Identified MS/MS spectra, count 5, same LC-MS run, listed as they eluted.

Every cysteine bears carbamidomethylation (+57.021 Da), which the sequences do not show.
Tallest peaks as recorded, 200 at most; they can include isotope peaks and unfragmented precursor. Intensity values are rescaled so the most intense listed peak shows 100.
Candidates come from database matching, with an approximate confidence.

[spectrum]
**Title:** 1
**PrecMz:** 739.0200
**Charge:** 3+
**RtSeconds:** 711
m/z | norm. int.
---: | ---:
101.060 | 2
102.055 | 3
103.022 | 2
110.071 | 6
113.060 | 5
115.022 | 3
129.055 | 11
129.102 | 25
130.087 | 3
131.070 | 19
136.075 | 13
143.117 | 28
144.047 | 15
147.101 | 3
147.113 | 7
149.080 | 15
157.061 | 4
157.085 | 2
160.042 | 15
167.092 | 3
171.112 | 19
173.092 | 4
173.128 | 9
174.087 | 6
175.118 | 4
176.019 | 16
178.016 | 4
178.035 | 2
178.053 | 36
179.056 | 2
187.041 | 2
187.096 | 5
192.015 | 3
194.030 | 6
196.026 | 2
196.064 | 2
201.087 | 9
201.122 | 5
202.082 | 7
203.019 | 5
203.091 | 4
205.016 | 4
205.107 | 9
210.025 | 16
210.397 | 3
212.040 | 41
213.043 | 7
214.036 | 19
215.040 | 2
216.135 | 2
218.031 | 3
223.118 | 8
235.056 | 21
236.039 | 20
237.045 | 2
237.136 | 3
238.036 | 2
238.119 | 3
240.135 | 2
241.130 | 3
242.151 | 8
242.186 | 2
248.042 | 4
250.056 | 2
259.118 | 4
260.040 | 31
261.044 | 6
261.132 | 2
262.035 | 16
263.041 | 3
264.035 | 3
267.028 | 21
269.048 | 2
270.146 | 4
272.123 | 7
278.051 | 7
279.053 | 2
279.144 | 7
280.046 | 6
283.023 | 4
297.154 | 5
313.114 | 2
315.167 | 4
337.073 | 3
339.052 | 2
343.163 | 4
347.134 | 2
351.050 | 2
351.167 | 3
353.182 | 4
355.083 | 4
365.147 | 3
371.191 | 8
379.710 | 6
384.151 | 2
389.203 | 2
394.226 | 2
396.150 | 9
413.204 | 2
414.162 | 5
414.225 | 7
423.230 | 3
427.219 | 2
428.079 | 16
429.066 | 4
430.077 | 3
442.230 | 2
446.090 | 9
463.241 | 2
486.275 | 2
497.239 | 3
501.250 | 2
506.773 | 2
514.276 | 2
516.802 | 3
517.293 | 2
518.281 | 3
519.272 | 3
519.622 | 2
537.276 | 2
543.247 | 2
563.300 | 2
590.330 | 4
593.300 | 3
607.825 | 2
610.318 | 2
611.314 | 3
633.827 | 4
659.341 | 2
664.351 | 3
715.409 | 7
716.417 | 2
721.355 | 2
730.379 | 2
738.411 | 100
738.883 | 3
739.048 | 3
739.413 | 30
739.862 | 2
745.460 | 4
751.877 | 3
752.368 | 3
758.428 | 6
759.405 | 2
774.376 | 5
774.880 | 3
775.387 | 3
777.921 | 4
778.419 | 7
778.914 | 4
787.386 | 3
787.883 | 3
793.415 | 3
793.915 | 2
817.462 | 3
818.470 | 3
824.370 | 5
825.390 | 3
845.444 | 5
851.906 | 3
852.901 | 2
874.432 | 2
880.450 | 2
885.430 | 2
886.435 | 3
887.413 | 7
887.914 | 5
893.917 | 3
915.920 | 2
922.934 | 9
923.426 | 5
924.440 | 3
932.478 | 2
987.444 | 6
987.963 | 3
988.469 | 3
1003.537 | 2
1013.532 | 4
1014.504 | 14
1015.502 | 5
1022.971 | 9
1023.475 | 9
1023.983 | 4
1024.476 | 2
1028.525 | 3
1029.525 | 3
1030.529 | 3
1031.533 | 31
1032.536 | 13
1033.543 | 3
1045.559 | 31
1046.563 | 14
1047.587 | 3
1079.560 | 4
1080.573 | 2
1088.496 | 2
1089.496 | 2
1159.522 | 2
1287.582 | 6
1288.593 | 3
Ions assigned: y1 +K (147.113); y5 (563.300); y6 +T (664.351); y7 +C (824.370); y8 +Y (987.444); y9 +T (1088.496); y10 +A (1159.522); y12 +GA (1287.582); y15^2 +ASK (787.386); y16^2 +E (851.906); y17^2 +A (887.413); y18^2 +A (922.934); y20^2 +AE (1022.971); b2 +AV (171.112); b3 +A (242.151); b4 +E (371.191); b5 +A (442.230); y1-18 (129.102); y1-17 (130.087); y4-17^2 (238.119); b4-18 (353.182); a2 (143.117); immonium E (102.055); immonium Y (136.075); y15^2+i (787.883); y17^2+i (887.914); y20^2+i (1023.475); y20^2+2i (1023.983); y20^2+3i (1024.476); y9+i (1089.496); y12+i (1288.593)
Suggested sequence: AVAEAAEASKGAATYCTACGKK (probable)
Elemental formula: C91H151N27O33S2 | Theoretical neutral mass: 2214.0409 Da | Matched intensity: 16% | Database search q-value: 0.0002

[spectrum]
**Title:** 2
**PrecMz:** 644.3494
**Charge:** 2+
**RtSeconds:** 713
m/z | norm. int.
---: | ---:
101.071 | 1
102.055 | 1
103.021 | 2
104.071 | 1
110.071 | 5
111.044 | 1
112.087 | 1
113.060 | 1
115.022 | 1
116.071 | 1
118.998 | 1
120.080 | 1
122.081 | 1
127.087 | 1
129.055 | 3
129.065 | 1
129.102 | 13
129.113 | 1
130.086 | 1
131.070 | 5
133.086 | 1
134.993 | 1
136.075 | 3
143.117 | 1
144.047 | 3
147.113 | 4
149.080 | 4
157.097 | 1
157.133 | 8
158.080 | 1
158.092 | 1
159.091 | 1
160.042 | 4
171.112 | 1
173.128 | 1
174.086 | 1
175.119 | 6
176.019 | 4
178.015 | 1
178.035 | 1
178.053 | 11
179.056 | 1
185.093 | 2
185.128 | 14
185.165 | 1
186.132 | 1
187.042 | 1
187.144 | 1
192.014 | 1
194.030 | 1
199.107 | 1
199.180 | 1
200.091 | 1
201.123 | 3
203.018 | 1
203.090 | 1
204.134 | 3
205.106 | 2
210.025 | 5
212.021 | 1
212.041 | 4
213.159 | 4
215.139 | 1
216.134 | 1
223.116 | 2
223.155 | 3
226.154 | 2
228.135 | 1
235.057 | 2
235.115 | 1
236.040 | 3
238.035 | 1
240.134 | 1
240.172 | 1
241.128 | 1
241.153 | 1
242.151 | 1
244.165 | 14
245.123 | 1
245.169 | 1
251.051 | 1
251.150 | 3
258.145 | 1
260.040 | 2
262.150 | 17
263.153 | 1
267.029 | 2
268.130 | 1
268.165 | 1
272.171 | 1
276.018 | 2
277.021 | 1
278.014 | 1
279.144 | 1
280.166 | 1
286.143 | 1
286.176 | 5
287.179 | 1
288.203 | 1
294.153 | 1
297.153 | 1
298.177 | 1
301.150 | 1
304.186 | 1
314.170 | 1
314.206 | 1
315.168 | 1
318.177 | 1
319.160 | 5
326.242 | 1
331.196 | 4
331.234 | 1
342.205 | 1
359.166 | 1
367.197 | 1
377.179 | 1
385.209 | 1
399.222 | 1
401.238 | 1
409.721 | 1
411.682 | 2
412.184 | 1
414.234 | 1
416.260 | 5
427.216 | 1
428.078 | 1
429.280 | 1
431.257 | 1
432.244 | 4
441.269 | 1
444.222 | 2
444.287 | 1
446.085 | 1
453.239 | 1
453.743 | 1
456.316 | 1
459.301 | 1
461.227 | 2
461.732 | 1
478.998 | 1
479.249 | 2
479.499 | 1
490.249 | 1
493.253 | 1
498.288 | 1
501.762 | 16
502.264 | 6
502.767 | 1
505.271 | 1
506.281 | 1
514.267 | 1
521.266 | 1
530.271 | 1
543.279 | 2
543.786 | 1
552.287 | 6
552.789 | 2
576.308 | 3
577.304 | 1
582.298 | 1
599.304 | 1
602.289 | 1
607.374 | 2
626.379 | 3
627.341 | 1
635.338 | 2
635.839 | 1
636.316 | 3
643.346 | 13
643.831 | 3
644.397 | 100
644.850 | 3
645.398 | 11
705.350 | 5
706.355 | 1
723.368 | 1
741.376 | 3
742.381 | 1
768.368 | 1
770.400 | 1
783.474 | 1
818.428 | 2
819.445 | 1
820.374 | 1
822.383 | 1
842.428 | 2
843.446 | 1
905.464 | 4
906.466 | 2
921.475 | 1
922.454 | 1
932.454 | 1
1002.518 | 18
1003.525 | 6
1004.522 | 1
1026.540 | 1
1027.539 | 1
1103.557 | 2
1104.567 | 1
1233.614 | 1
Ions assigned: y1 +R (175.119); y2 +S (262.150); y3 +D (377.179); y4 +K (505.271); y5 +A (576.308); y6 +E (705.350); y7 +I (818.428); y7^2 (409.721); y8 +S (905.464); y8^2 (453.239); y9 +P (1002.518); y9^2 (501.762); y10 +T (1103.557); y10^2 (552.287); b2 +AL (185.128); b3 +T (286.176); b10 (1026.540); y1-17 (158.092); y2-17 (245.123); y3-18 (359.166); y9-17^2 (493.253); y10-18^2 (543.279); b3-18 (268.165); a2 (157.133); p-18^2 (635.338); int. PSI-18 (280.166); int. PSI (298.177); int. IEA (314.170); int. AKD (315.168); int. LTPS (399.222); int. PSIE (427.216); immonium E (102.055); immonium R-17 (112.087); immonium R (129.113); b2+i (186.132); y2+i (263.153); b3+i (287.179); y8^2+i (453.743); y9^2+i (502.264); y9^2+2i (502.767); y10-18^2+i (543.786); y10^2+i (552.789); p-18^2+i (635.839); y6+i (706.355); y8+i (906.466); y9+i (1003.525); y9+2i (1004.522); b10+i (1027.539); y10+i (1104.567)
Suggested sequence: ALTPSIEAKDSR (confident)
Elemental formula: C54H94N16O20 | Theoretical neutral mass: 1286.6830 Da | Matched intensity: 29% | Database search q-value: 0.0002 | Protein's organism: Mus musculus

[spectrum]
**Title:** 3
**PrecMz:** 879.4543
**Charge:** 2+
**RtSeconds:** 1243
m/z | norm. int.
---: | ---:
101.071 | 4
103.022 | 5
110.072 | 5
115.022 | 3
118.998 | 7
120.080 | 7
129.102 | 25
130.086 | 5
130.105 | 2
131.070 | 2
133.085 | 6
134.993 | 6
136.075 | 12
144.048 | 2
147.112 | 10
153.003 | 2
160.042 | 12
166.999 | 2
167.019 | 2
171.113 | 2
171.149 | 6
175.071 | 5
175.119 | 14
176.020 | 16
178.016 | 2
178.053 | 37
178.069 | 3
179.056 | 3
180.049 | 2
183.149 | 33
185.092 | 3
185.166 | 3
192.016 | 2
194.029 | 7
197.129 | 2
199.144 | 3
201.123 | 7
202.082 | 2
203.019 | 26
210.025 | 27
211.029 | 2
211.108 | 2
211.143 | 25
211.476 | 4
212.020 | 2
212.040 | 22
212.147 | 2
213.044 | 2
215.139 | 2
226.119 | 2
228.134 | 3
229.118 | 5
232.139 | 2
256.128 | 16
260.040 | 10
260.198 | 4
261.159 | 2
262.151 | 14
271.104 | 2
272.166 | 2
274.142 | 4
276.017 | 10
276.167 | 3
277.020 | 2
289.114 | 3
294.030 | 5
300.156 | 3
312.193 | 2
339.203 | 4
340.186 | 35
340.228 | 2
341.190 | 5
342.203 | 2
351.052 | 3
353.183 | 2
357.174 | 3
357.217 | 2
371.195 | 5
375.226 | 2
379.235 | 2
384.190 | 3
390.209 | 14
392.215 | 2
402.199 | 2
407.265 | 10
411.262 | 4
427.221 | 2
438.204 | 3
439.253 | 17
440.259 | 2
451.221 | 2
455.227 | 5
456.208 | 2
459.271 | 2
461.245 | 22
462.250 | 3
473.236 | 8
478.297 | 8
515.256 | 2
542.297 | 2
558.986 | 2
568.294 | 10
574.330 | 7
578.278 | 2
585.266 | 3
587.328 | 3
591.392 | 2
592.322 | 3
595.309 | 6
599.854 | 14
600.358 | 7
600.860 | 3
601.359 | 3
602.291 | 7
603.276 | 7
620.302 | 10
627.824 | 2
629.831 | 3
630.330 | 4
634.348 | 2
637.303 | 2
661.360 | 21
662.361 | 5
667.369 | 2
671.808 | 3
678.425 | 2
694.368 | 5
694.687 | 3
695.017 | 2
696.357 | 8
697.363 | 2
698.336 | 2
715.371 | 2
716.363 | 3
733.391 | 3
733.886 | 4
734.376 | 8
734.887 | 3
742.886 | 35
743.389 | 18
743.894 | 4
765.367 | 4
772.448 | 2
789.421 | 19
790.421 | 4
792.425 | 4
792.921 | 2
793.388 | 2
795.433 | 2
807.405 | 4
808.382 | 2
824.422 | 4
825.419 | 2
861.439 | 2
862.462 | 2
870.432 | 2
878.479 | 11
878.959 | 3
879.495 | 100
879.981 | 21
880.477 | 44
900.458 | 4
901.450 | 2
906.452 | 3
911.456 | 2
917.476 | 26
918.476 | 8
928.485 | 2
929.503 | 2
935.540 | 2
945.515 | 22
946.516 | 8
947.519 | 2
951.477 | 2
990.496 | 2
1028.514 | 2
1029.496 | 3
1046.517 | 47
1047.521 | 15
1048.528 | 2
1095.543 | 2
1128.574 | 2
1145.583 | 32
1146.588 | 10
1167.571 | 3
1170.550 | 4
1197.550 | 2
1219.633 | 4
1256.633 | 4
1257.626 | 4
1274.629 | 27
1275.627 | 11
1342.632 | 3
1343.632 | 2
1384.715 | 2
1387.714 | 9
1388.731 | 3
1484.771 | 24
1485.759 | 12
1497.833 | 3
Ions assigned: y1 +R (175.119); y2 +S (262.151); y3 +Q (390.209); y4 +A (461.245); y5 +L (574.330); y6 +S (661.360); y7 +Q (789.421); y8 +Q (917.476); y9 +E (1046.517); y10 +V (1145.583); y11 +E (1274.629); y12 +I (1387.714); y12^2 (694.368); y13 +P (1484.771); y13^2 (742.886); y14^2 +V (792.425); b2 +SS (175.071); b3 +V (274.142); b4 +P (371.195); y8-17 (900.458); y9-18 (1028.514); y9-17 (1029.496); y9-17^2 (515.256); y10-17 (1128.574); y11-18 (1256.633); y13-18^2 (733.886); y13-17^2 (734.376); b3-18 (256.128); b4-18 (353.183); b6-18 (595.309); b9-18 (951.477); int. PIE (340.186); int. IEV (342.203); int. VEQ (357.174); int. VPIE (439.253); int. PIEVE (568.294); int. PIEVEQ (696.357); immonium Q (101.071); int. PIE+i (341.190); int. VPIE+i (440.259); y4+i (462.250); y6+i (662.361); int. PIEVEQ+i (697.363); y13^2+i (743.389); y13^2+2i (743.894); y7+i (790.421); y14^2+i (792.921); y8+i (918.476); y9+i (1047.521); y9+2i (1048.528); y10+i (1146.588); y11-18+i (1257.626); y11+i (1275.627)
Suggested sequence: SSVPIEVEQQSLAQSR (confident)
Elemental formula: C73H124N22O28 | Theoretical neutral mass: 1756.8955 Da | Matched intensity: 38% | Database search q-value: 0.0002 | Protein's organism: Mus musculus

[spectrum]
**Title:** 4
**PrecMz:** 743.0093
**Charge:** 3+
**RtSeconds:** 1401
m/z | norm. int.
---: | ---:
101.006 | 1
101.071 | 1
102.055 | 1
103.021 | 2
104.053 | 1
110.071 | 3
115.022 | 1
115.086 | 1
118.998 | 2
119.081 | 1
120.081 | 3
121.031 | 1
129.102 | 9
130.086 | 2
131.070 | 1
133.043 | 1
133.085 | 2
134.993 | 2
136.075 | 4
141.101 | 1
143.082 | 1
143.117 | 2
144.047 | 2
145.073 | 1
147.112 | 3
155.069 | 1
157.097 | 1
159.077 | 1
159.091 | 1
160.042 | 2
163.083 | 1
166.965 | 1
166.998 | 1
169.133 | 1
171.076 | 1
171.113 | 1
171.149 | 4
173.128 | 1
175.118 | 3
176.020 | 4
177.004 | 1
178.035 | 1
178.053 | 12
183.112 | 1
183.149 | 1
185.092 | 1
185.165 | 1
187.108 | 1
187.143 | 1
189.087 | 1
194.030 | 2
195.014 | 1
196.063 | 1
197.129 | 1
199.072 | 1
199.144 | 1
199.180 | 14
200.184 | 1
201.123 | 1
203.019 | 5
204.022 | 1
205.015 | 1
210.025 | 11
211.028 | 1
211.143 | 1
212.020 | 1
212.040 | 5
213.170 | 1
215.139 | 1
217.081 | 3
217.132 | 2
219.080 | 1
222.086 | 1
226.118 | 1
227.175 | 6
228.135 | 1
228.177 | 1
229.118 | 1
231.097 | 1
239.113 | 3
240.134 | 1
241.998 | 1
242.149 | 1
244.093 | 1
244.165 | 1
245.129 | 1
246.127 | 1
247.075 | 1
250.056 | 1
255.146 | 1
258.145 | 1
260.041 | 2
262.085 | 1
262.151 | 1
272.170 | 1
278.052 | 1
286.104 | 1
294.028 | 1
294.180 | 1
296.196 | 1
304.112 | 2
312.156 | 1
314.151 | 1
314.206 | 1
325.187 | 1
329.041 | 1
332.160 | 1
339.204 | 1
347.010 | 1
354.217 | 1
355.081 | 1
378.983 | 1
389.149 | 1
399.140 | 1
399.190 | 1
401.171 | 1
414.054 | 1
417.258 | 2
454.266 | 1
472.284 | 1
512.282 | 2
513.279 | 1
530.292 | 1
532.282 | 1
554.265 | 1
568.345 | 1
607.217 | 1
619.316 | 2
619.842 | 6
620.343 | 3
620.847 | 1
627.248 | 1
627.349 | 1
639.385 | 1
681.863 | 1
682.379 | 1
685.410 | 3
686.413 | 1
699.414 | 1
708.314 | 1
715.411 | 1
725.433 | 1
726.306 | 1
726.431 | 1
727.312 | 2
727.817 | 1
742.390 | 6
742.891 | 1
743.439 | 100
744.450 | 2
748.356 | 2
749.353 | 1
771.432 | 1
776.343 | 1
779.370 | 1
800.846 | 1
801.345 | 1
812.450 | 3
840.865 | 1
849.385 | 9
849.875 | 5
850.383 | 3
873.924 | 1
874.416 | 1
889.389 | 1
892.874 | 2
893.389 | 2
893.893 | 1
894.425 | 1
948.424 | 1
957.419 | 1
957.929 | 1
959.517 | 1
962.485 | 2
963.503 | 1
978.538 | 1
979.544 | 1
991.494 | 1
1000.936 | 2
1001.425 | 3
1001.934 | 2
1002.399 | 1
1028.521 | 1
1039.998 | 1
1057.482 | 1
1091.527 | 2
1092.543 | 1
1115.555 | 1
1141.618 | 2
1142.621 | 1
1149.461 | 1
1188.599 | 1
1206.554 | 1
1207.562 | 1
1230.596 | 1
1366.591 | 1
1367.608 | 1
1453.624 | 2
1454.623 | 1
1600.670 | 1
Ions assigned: y1 +R (175.118); y3 +NK (417.258); y4 +D (532.282); y5 +S (619.316); y6 +E (748.356); y8 +LT (962.485); y9 +E (1091.527); y10 +D (1206.554); y11 +C (1366.591); y12 +S (1453.624); y12^2 (727.312); y13 +F (1600.670); y13^2 (800.846); y14^2 +P (849.385); y15^2 +S (892.874); y16^2 +E (957.419); y17^2 +S (1000.936); y18^2 +L (1057.482); b2 +LL (227.175); b3 +S (314.206); y14-17^2 (840.865); b3-18 (296.196); a2 (199.180); int. SES-18 (286.104); int. SES (304.112); int. SPF-18 (314.151); int. SPF (332.160); int. PFSCD (607.217); immonium E (102.055); immonium F (120.081); immonium C(cam) (133.043); a2+i (200.184); b2+i (228.177); y12^2+i (727.817); y6+i (749.353); y13^2+i (801.345); y16^2+i (957.929); y10+i (1207.562); y12+i (1454.623)
Suggested sequence: LLSESPFSCDELTESDNKR (confident)
Elemental formula: C92H147N25O37S | Theoretical neutral mass: 2226.0110 Da | Matched intensity: 19% | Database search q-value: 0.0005 | Protein's organism: Mus musculus

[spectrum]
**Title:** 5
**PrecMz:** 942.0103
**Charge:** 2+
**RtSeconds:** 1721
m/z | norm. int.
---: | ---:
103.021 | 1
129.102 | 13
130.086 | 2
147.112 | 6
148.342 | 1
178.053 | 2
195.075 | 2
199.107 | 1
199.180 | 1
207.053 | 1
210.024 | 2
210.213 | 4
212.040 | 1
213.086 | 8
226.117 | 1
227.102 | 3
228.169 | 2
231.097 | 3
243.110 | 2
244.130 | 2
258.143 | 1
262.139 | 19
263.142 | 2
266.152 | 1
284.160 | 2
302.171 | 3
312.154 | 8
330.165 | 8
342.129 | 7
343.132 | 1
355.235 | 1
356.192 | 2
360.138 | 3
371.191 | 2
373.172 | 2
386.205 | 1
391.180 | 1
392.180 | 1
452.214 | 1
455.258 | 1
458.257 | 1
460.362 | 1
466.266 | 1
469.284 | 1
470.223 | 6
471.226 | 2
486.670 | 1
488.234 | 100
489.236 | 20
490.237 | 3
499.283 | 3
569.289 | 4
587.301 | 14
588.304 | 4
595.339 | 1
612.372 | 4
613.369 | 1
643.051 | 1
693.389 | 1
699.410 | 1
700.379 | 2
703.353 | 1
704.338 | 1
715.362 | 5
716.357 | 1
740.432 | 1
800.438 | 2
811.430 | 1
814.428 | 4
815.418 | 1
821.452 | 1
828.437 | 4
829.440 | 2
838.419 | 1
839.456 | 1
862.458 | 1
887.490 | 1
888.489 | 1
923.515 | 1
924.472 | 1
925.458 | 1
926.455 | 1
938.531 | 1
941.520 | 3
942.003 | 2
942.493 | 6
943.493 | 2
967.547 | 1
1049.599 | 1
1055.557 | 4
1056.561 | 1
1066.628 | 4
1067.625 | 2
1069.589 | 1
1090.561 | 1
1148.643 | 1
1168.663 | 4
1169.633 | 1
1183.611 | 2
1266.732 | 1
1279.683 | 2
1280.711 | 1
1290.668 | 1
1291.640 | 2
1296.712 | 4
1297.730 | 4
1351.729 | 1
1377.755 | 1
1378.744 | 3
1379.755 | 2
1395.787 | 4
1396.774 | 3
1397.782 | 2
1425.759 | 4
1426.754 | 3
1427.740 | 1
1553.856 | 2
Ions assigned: y1 +K (147.112); y2 +D (262.139); y3 +E (391.180); y4 +P (488.234); y6 +LV (700.379); y7 +N (814.428); y9 +IQ (1055.557); y10 +L (1168.663); y12 +EQ (1425.759); y13 +K (1553.856); b2 +(ac)-ST (231.097); b3 +V (330.165); b4 +K (458.257); b5 +E (587.301); b6 +Q (715.362); b7 +L (828.437); b9 +IQ (1069.589); b10 +N (1183.611); b11 +L (1296.712); b12 +V (1395.787); b14^2 +PE (811.430); y1-18 (129.102); y1-17 (130.086); y2-18 (244.130); y3-18 (373.172); y4-18 (470.223); y8-18 (924.472); y8-17 (925.458); b2-18 (213.086); b3-18 (312.154); b5-18 (569.289); b8-18 (923.515); b11-17 (1279.683); b12-18 (1377.755); b12-17 (1378.744); a3 (302.171); p^2 (942.003); int. PE-28 (199.107); int. PE (227.102); int. VK (228.169); int. QN (243.110); int. KE (258.143); int. PED (342.129); int. QLI (355.235); int. IQN (356.192); int. EQL (371.191); int. KEQ (386.205); int. QNLV (455.258); int. KEQL (499.283); y2+i (263.142); int. PED+i (343.132); y4-18+i (471.226); y4+i (489.236); y4+2i (490.237); b5+i (588.304); b7+i (829.440); y8-17+i (926.455); y9+i (1056.561); b12-17+i (1379.755); y12+i (1426.754)
Suggested sequence: (ac)-STVKEQLIQNLVPEDK (confident)
Elemental formula: C82H139N21O29 | Theoretical neutral mass: 1882.0048 Da | Matched intensity: 78% | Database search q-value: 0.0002 | Protein's organism: Mus musculus

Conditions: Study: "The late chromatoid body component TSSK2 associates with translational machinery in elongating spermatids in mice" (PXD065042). Biological source: Mus musculus. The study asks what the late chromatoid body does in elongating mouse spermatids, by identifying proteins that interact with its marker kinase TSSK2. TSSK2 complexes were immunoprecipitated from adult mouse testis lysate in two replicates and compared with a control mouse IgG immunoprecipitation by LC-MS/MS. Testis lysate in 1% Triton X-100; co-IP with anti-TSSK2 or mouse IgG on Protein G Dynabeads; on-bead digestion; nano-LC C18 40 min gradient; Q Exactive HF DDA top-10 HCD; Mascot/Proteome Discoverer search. Recorded for this sample: strain: C57BL/6; material: testis lysate; treatment: anti-TSSK2 immunoprecipitation; extract: co-immunoprecipitation on Protein G beads. Peptides were produced with trypsin as the protease. Acquired on Q Exactive HF with HCD.